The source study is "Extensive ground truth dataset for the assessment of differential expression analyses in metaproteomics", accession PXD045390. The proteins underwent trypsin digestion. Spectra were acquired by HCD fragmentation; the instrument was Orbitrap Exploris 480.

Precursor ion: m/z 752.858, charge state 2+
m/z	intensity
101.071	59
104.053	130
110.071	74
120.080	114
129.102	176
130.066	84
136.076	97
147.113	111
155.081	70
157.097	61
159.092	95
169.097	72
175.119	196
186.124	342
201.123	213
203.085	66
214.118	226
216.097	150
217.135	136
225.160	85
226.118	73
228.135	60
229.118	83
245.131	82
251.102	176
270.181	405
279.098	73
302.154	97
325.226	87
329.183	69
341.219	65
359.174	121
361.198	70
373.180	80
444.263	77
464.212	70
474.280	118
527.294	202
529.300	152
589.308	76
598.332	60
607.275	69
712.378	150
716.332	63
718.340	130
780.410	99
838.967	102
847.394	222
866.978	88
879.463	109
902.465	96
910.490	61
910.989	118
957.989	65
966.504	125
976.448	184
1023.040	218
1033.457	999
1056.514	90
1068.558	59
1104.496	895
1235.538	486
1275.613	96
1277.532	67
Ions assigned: {"175.119": "y1", "361.198": "y2", "474.280": "y3", "589.308": "y4", "847.394": "y6", "1033.457": "y8", "1104.496": "y9", "1235.538": "y10", "157.097": "b2", "270.181": "b3", "129.102": "a2", "201.123": "int DI-CO", "203.085": "int MA", "217.135": "int IM-CO", "229.118": "int DI", "245.131": "int IM", "302.154": "int GIM", "104.053": "imm(M)", "159.092": "imm(W)"}
Candidate: VGIMAGEEEDIWR [near certain]
Calculated monoisotopic mass: 1503.7028 Da; Explained intensity: 49%; Neutral mass: 1503.701 Da; Stretches of unproven order: V1-G2, G6-E7